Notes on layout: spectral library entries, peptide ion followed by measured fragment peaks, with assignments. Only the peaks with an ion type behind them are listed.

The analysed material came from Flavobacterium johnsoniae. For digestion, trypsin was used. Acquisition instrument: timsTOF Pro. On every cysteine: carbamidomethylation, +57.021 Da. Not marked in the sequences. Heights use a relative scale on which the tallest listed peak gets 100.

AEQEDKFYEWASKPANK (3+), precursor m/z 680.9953
297.190 2 internal-KPA
322.690 2 y6++
332.191 2 y3
349.689 2 y7-NH3++
358.203 2 y7++
411.233 1 y4-H2O
412.217 4 y4-NH3
429.241 12 y4
451.245 2 y8++
568.279 1 internal-KFYE
570.743 2 b9++
573.219 2 b5
644.370 12 y6
675.317 2 parent-NH3+++
683.295 1 b6-H2O
698.386 3 y7-NH3
701.316 3 b6
715.416 4 y7
733.813 2 b12-H2O++
820.378 2 a7
848.385 5 b7
901.490 5 y8
1011.460 1 b8
1122.480 1 b9-H2O
1140.483 4 b9
1840.885 10 y15
2040.966 100 parent
Reliability: 99%

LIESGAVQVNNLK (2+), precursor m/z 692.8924
216.101 6 internal-SGA
227.175 6 b2
342.176 6 internal-QVN
356.219 51 b3
488.283 13 y4
570.807 8 y11-H2O++
571.304 10 b6
579.812 6 y11++
587.353 24 y5
670.380 7 b7
715.407 14 y6
797.445 6 y7-NH3
814.481 39 y7
885.516 23 y8
897.514 12 b9
942.542 43 y9
1011.551 7 b10
1029.571 44 y10
1140.606 16 y11-H2O
1158.616 100 y11
Reliability: 99%